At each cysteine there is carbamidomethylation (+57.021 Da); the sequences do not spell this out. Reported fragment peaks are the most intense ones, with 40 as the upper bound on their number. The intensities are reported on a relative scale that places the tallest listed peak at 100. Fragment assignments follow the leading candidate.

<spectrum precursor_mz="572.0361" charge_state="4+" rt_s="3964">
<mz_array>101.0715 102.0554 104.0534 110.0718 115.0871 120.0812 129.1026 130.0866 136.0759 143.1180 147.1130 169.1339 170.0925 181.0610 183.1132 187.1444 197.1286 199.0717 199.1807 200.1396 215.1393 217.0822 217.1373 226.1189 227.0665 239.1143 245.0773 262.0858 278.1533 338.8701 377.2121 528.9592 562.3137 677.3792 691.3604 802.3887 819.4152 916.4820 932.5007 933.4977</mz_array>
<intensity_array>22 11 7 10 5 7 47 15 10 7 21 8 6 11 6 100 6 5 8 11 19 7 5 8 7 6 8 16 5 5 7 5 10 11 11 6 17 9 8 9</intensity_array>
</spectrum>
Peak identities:
m/z 147.1130: y1
m/z 562.3137: y4
m/z 691.3604: y5
m/z 819.4152: y6
m/z 932.5007: y7
m/z 215.1393: b2
m/z 129.1026: y1-18
m/z 130.0866: y1-17
m/z 802.3887: y6-17
m/z 197.1286: b2-18
m/z 187.1444: a2
m/z 200.1396: internal AK
m/z 217.0822: internal ED-28
m/z 227.0665: internal ED-18
m/z 239.1143: internal TH
m/z 245.0773: internal ED
m/z 101.0715: immonium Q
m/z 102.0554: immonium E
m/z 104.0534: immonium M
m/z 110.0718: immonium H
m/z 933.4977: y7+i
Peptide matches:
1. TLEDEAKTHEAQIQEMRQK (high)
PTMs: none
Molecular formula: C94H157N29O35S
Calculated mass: 2284.1118 Da
Precursor mass error: +1.5 ppm
Intensity explained: 72%
Bond coverage: 6 of 18
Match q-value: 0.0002
Neutral mass: 2284.115 Da

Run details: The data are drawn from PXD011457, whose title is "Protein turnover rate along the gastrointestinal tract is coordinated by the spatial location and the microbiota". The specimen is from Mus musculus. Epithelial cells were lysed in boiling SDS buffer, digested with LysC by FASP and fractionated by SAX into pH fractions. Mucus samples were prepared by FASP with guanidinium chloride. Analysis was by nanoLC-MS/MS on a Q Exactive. Recorded for this sample: fraction: SAX fraction pH 11. The spectra were recorded with HCD fragmentation.